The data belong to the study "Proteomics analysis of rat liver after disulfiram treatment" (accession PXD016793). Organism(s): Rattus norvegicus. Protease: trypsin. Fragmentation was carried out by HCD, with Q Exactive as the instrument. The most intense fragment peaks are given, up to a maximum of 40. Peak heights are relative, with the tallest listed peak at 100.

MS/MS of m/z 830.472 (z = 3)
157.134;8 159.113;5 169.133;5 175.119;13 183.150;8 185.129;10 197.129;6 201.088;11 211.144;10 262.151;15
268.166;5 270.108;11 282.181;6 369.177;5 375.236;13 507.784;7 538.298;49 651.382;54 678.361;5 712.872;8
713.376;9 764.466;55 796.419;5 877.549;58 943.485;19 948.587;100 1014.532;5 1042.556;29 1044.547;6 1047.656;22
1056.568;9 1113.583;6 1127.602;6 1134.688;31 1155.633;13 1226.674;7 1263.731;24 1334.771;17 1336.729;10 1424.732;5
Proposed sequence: VPALKDGDFVLAESVAILLYLSR
Match confidence: 0.99
Chemical formula: C116H189N27O33 | Monoisotopic mass: 2488.3941 Da | Precursor neutral mass: 2488.394 Da
Marked peaks: 157.13 is internal AL-CO, 169.13 is a2, 175.12 is y1, 185.13 is internal AL, 197.13 is b2, 201.09 is internal AE, 262.15 is y2, 268.17 is b3, 282.18 is internal PAL, 375.24 is y3, 538.30 is y4, 651.38 is y5, 678.36 is b13++, 712.87 is b14-H2O++, 713.38 is b14-H2O++ iso1, 764.47 is y6, 796.42 is b8, 877.55 is y7, 943.49 is b9, 948.59 is y8, 1042.56 is b10, 1047.66 is y9, 1134.69 is y10, 1155.63 is b11, 1226.67 is b12, 1263.73 is y11, 1334.77 is y12, 1424.73 is b14-H2O